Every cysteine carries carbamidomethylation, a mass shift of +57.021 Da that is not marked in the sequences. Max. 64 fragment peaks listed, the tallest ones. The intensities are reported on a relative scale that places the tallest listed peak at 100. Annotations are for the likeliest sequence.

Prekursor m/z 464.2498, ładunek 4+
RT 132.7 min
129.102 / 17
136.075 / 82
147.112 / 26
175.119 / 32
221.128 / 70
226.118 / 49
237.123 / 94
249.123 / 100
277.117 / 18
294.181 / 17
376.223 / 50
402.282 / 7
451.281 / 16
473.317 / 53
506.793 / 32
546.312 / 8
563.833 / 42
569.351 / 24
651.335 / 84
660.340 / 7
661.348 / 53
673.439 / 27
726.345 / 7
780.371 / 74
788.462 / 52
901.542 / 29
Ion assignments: 175.119 [y1], 402.282 [y3], 473.317 [y4], 673.439 [y6], 788.462 [y7], 901.542 [y8], 451.281 [y8^2+], 563.833 [y10^2+], 376.223 [y10^3+], 249.123 [b2], 506.793 [y9-17^2+], 221.128 [a2], 226.118 [int. PQ], 136.075 [Imm-Y]
Match: TFQTYSPQIDSLAVKR, 99%
PTMs: none
Formula: C83H132N22O26
Error: +1.0 ppm
Intensity explained: 60%
Bond coverage: 8 of 15
Organism: Pseudomonas putida
Measured neutral mass: 1852.970 Da
Residues whose order the peaks leave open: T1-F2, Q3-S6, P7-Q8, S11-L12, V14-K15

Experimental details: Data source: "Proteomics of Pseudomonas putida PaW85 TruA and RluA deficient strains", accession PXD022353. The sample was prepared from Pseudomonas putida KT2440. Recorded for this sample: strain: PaW85 (KT2440 isogenic); material: whole cells; genotype: rluA deletion; medium: M9 glucose + casamino acids; time: mid-log phase. Peptides were produced with trypsin as the protease. The instrument used was LTQ Orbitrap XL.